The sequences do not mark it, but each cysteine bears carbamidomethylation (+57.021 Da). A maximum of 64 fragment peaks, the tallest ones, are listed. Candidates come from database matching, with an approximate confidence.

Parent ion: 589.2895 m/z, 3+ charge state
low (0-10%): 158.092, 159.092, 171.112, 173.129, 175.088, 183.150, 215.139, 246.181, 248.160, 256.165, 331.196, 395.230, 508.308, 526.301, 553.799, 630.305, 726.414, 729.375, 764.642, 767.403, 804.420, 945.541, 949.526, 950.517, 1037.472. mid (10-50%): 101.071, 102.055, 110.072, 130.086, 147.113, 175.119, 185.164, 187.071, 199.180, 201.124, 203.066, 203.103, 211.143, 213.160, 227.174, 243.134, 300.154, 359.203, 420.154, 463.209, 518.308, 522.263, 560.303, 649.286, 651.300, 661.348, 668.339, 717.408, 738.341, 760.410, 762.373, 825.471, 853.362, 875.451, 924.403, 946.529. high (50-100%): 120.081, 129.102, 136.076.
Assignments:
175.119  y1 +R
359.203  y3 +PS
522.263  y4 +Y
651.300  y5 +E
738.341  y6 +S
853.362  y7 +D
924.403  y8 +A
1037.472  y9 +I
203.066  b2 +SD
630.305  b7
729.375  b8 +V
158.092  y1-NH3
256.165  int. GVV
102.055  immonium E
136.076  immonium Y
Peptide call: SDSLAGVVIADSEYPSR
Match confidence: confident
PTMs: none; Theoretical neutral mass: 1764.8530 Da; Precursor error: -3.6 ppm; Matched intensity: 25%; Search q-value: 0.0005; Source protein: Synaptobrevin homolog YKT6 (Ykt6, Q9CQW1); Organism: Mus musculus; Neutral mass: 1764.847 Da; Stretches of unproven order: S1-D2, S3-V7, P15-S16
Probable second peptide in the scan: EGLLLWCQR/2 at m/z 587.80, with b2 187.071, b3 300.154, y3 463.209, y4 649.286, y5 762.373, y6 875.451

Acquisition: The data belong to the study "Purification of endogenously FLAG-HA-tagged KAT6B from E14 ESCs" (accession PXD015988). The specimen is from Mus musculus. Protease: trypsin. Instrument: Orbitrap Fusion Lumos; fragmentation: HCD.